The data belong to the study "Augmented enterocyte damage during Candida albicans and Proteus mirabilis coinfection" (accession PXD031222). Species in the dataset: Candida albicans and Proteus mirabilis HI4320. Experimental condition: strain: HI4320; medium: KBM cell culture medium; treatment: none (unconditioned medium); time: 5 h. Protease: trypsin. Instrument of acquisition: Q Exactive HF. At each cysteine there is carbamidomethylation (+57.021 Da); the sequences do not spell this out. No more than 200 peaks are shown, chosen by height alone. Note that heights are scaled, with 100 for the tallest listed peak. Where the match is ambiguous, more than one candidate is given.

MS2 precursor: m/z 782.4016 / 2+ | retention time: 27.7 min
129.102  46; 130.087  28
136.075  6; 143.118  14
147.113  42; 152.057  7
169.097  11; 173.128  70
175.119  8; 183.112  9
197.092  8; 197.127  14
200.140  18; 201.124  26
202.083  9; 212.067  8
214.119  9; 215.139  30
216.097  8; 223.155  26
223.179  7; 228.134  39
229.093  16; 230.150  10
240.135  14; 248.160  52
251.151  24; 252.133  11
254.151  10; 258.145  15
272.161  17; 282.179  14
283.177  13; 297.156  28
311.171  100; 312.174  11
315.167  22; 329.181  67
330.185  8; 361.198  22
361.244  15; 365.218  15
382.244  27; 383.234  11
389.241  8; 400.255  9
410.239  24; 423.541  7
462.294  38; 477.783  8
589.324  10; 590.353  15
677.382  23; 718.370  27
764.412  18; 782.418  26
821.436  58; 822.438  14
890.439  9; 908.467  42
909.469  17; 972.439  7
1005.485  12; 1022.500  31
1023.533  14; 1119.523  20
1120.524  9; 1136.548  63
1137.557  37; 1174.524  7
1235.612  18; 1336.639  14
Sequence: GGITVNNSGSSQTLTK - confident, 99%
Theoretical neutral mass: 1562.7900 Da | Matched intensity: 74% | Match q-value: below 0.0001 | Precursor neutral mass: 1562.789 Da | Order taken from the database: G1-I3
Peak annotations: 311.171: b4-18, 173.128: internal TV-28, 329.181: b4, 1136.548: y11, 821.436: y8, 248.160: y2, 129.102: y1-18, 908.467: y9, 147.113: y1, 228.134: b3, 462.294: y4, 1137.557: y11 isotope, 1022.500: y10, 215.139: internal IT, 297.156: internal TVN-18, 130.087: y1-17, 201.124: internal TV, 410.239: b5-18, 677.382: y6, 315.167: internal TVN, 1119.523: y11-17, 764.412: y7, 1235.612: y12, 200.140: a3, 909.469: y9 isotope, 272.161: internal GIT, 229.093: internal NN, 361.244: y3, 590.353: y5, 822.438: y8 isotope, 197.127: internal IT-18, 1005.485: y10-17, 312.174: b4-18 isotope, 254.151: internal GIT-18, 230.150: y2-18, 214.119: internal VN, 183.112: internal TV-18, 1120.524: y11-17 isotope, 202.083: internal NS, 216.097: internal SQ, 330.185: b4 isotope